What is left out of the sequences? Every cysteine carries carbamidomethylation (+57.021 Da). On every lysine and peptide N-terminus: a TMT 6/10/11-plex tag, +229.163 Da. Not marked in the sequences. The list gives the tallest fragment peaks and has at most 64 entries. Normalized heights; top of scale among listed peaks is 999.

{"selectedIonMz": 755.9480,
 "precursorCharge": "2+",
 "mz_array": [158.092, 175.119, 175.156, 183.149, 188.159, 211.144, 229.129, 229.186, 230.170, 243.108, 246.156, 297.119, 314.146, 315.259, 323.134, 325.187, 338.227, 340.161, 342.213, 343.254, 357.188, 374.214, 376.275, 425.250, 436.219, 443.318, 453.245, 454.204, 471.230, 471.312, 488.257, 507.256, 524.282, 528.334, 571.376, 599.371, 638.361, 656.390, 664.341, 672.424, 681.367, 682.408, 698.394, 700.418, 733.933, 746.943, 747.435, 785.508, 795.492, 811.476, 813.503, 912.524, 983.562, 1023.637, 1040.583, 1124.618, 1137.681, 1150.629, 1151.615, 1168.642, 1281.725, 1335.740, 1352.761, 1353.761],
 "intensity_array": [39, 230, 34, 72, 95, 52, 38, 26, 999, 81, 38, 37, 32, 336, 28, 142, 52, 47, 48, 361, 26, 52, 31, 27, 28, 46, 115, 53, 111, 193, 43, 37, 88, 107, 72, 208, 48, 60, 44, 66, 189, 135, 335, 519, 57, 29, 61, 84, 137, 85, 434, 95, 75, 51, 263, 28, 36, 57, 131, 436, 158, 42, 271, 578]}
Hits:
1. IQGATIPINQAR: 99%
Mods: only the fixed ones
Molecular formula: C63[13C]4H116N19[15N]O19
Calculated monoisotopic mass: 1509.8830 Da
Mass error: -1.0 ppm
Backbone bonds with an ion: 10 of 11
Source protein: Cytosolic 10-formyltetrahydrofolate dehydrogenase (Aldh1l1, Q8R0Y6)
Position in protein: 540-551
Order taken from the database: P7-I8
Ion assignments: 158.09 = y1-17, 175.12 = y1, 183.15 = int. IP-28, 211.14 = int. IP, 229.13 = y2-17, 230.17 = whole tag, 243.11 = int. NQ, 246.16 = y2, 314.15 = int. NQA, 315.26 = a1, 325.19 = int. PIN, 343.25 = b1, 357.19 = y3-17, 374.21 = y3, 443.32 = a2, 453.25 = int. PINQ, 471.23 = y4-17, 471.31 = b2, 488.26 = y4, 524.28 = int. PINQA, 528.33 = b3, 571.38 = a4, 599.37 = b4, 672.42 = a5, 681.37 = y6-17, 682.41 = b5-18, 698.39 = y6, 700.42 = b5, 746.94 = prec-18^2, 747.44 = prec-17^2, 785.51 = a6, 795.49 = b6-18, 811.48 = y7, 813.50 = b6, 912.52 = y8, 983.56 = y9, 1023.64 = b8, 1040.58 = y10, 1137.68 = b9, 1150.63 = y11-18, 1151.62 = y11-17, 1168.64 = y11

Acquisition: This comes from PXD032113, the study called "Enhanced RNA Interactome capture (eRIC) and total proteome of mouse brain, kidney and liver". The sample derives from Mus musculus. Sample conditions: strain: C57BL/6J; genotype: wild type. Digestion was done with trypsin. MS/MS acquired on Orbitrap Fusion Lumos.